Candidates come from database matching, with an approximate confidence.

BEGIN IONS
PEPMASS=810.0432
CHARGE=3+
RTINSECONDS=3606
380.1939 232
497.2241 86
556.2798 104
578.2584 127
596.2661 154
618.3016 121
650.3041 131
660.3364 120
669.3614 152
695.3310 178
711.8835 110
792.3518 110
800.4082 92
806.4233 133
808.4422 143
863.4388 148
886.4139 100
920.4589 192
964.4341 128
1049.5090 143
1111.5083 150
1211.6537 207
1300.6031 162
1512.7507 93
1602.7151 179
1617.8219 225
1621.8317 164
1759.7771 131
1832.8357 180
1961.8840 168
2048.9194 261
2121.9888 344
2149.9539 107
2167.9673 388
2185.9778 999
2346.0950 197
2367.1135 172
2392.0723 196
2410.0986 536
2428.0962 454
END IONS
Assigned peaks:
m/z 556.2798: y4
m/z 669.3614: y5 +L
m/z 806.4233: y6 +H
m/z 920.4589: y7 +N
m/z 1049.5090: y8 +E
m/z 650.3041: y10^2 +SY
m/z 1832.8357: y15
m/z 1961.8840: y16 +E
m/z 2048.9194: y17 +S
m/z 2185.9778: y18 +H
m/z 380.1939: b3 +ELH
m/z 596.2661: b5 +SE
m/z 695.3310: b6 +V
m/z 1759.7771: b15
m/z 618.3016: y10-CH4SO^2
m/z 2121.9888: y18-CH4SO
m/z 2167.9673: y18-H2O
m/z 578.2584: b5-H2O
m/z 792.3518: b7-H2O
m/z 964.4341: b9-H2O
m/z 1111.5083: b10-H2O
m/z 2428.0962: precursor
Putative IDs:
1. ELHSEVDATFSYENHLYM(+15.99)VK, 99%
Modifications: oxidation on M18
Formula: C108H158N26O36S
Theoretical neutral mass: 2427.1053 Da
Bonds covered: 11 of 19
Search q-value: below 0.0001
Observed mass: 2427.108 Da

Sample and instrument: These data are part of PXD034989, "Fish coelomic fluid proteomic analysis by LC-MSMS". Digestion enzyme: trypsin. These spectra were measured on timsTOF Pro.